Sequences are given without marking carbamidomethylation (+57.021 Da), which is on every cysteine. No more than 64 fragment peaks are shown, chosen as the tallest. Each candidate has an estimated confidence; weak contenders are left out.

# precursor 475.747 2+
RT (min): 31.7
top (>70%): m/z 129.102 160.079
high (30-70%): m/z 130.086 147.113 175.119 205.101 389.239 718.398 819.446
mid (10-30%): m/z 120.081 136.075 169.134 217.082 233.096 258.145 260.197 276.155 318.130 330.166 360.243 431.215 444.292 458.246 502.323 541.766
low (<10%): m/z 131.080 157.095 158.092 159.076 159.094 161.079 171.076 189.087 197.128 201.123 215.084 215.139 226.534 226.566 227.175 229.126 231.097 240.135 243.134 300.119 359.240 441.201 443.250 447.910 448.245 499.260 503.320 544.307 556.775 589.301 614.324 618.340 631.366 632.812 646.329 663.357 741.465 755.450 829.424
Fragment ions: y1 +K (147.11), y2 +E (276.16), y3 +L (389.24), y4 +I (502.32), y5 +E (631.37), y6 +S (718.40), y7 +T (819.45), b2 +MT (233.10), y1-H2O (129.10), y1-NH3 (130.09), y2-H2O (258.15), b2-H2O (215.08), a2 (205.10), int(TSE-H2O) (300.12), int(TSE) (318.13), int(SEI) (330.17), int(TSEI) (431.22), int(SEIL) (443.25)
Peptide: MTSEILEK [99%]
Modified residues: none
Molecular formula: C40H71N9O15S
Intensity explained: 52%
Cleavages seen: 7 of 7
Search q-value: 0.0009
Species: Fervidobacterium pennivorans
Order not shown by the fragments: none

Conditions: Biological source: Fervidobacterium pennivorans DSM 9078. Sample conditions: strain: DSM 9078; genome: CP003260. The enzyme used for digestion was trypsin. The data come from Orbitrap Exploris 480.